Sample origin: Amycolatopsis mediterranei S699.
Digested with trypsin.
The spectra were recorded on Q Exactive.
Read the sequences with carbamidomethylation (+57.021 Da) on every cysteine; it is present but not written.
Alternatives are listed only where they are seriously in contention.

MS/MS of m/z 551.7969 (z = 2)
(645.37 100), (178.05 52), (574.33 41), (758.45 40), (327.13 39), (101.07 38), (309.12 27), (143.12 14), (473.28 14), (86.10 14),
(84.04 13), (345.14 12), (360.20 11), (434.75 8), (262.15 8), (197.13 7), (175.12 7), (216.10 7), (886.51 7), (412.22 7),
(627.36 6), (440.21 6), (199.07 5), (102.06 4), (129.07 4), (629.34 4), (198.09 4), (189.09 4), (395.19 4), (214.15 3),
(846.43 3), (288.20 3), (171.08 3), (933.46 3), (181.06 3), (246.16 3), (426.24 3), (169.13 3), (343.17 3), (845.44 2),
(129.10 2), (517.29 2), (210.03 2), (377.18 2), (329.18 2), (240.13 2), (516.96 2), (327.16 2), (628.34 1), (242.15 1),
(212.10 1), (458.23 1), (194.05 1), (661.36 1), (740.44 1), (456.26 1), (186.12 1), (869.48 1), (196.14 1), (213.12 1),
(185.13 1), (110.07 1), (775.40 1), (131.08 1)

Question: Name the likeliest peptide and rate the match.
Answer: ESQIATLNAR [99%]

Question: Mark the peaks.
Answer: 645.37 = y6+; 574.33 = y5+; 758.45 = y7+; 327.13 = b3-H2O+; 101.07 = imm. Q; 473.28 = y4+; 86.10 = imm. L/I; 84.04 = imm. E-H2O; 345.14 = b3+; 360.20 = y3+; 434.75 = y8-H2O++; 175.12 = y1+; 216.10 = int SQ; 886.51 = y8+; 627.36 = y6-H2O+; 440.21 = b4-H2O+; 199.07 = b2-H2O+; 102.06 = a1+; 198.09 = int SQ-H2O; 189.09 = a2+; 214.15 = int QI-CO; 246.16 = y2+; 343.17 = y3-NH3+; 329.18 = int SQI; 628.34 = y6-NH3+; 242.15 = int QI; 458.23 = b4+; 740.44 = y7-H2O+; 456.26 = y4-NH3+; 869.48 = y8-NH3+; 185.13 = int IA

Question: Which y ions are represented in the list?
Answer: y1, y2, y3, y4, y5, y6, y7 and y8.

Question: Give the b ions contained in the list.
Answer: b3 and b4.

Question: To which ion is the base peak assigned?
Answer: m/z 645.37 is due to y6+, that is, the last 6 residues (ATLNAR), charge 1+.

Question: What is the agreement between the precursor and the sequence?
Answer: m/z calculated: 551.7962. Resulting error: +1.3 ppm.